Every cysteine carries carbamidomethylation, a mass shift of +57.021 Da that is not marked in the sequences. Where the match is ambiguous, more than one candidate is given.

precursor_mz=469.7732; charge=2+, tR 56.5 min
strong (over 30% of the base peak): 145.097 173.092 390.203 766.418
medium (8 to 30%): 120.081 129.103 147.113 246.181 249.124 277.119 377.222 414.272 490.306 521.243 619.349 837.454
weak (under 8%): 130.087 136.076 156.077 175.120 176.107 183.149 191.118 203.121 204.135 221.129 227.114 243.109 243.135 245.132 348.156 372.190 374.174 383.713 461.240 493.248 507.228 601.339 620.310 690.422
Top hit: FTYIPIGK
Reliability: medium
Observed mass: 937.532 Da
Peak identities:
120.081	imm. F
414.272	y4
147.113	y1
249.124	b2
129.103	y1-H2O
221.129	a2
130.087	y1-NH3
136.076	imm. Y
690.422	y6
204.135	y2

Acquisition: Organism(s): Moorella thermoacetica ATCC 39073. Conditions of this sample: strain: ATCC 39073. The digesting enzyme was trypsin. How were the spectra acquired? On Orbitrap Fusion Lumos, using HCD.